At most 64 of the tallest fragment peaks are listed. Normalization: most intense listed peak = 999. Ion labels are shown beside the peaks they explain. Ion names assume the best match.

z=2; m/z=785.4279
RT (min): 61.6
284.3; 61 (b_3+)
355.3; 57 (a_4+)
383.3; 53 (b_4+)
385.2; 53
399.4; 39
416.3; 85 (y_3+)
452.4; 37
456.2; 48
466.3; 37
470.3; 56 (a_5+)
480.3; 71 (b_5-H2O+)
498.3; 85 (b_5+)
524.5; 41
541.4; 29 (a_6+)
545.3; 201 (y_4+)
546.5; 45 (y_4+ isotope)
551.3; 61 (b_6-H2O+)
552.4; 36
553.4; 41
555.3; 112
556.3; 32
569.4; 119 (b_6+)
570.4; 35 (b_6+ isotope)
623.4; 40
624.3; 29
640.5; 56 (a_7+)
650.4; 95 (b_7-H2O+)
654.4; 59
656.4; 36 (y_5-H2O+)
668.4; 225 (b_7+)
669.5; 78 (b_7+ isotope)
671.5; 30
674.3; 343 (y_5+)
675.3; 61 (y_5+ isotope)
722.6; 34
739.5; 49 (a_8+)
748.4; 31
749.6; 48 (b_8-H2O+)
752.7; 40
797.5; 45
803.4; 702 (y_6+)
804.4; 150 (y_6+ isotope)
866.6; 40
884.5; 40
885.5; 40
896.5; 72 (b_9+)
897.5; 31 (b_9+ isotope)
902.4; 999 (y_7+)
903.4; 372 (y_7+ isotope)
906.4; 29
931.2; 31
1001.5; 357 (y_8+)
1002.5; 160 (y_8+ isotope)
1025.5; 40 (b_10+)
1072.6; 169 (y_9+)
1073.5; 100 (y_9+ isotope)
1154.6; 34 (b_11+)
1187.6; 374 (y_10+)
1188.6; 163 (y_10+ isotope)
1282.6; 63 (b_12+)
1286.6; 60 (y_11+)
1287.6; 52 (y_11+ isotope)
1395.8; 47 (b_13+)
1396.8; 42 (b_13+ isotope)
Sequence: IGLVDAVVEEEQLR (near certain)
Calculated mass: 1568.8410 Da
Explained intensity: 86%
Source protein: Enoyl-CoA delta isomerase 1, mitochondrial (TCDM_10529, V5B2L9)
Order not shown by the fragments: I1-L3

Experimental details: The sample was prepared from Trypanosoma cruzi Dm28c. Experimental condition: strain: Dm28c; genotype: wild type. Protease for the digest: trypsin. Spectra from LTQ Orbitrap XL ETD. MS2 resolution: low (0.5 m/z tolerance).